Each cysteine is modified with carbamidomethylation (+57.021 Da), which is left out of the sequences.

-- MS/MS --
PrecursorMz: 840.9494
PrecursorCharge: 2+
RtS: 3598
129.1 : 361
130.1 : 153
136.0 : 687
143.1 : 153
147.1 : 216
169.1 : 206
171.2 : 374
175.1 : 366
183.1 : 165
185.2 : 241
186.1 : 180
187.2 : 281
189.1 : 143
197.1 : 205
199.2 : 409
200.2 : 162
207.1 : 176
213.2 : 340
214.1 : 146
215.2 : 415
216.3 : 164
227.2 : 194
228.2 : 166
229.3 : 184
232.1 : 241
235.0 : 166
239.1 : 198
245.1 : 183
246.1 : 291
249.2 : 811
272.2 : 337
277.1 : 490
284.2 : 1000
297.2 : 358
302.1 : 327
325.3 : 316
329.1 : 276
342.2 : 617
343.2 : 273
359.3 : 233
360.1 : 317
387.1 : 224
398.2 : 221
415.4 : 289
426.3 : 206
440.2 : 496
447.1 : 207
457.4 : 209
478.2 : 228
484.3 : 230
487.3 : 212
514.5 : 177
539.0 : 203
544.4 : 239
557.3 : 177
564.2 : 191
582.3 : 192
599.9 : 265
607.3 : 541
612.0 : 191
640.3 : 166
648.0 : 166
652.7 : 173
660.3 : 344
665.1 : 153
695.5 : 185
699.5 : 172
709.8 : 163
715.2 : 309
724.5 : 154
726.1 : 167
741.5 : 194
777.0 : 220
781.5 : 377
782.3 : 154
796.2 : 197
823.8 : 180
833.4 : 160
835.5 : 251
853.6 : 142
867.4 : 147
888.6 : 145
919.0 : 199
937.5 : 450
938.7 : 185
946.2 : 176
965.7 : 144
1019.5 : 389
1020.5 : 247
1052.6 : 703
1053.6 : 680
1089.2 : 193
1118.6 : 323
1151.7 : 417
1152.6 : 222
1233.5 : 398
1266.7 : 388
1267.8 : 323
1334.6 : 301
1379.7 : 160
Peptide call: STLIDVDGVAQAAPAPR, 99%
PTMs: none
Monoisotopic mass: 1679.8842 Da
Mass error: -0.0 ppm
Intensity explained: 25%
Backbone bonds with an ion: 12 of 16
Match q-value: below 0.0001
Protein match: Alpha-methylacyl-CoA racemase (far, I7G8P8)
Position in protein: 319-335
Protein's organism: Mycolicibacterium smegmatis
Neutral mass: 1679.884 Da
Peaks accounted for:
171.2: b2-H2O
175.1: y1
189.1: b2
272.2: y2
284.2: b3-H2O
325.3: y3-H2O
343.2: y3
415.4: b4
440.2: y4
582.3: y6
781.5: y8
937.5: y10
938.7: y10 isotope
1052.6: y11
1151.7: y12
1266.7: y13
1267.8: y13 isotope
1379.7: y14

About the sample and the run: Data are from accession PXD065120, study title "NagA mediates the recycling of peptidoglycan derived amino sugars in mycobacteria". The sample analysed here came from Mycolicibacterium smegmatis. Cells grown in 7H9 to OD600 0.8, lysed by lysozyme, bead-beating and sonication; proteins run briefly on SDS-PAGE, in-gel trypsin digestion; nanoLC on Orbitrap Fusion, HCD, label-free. Experimental condition: material: whole cells; medium: Middlebrook 7H9; time: mid-exponential phase (OD600 0.8); genotype: wild type. The enzyme used for digestion was trypsin. The instrument in this experiment was Orbitrap Fusion. Fragment m/z values are accurate only to about 0.5.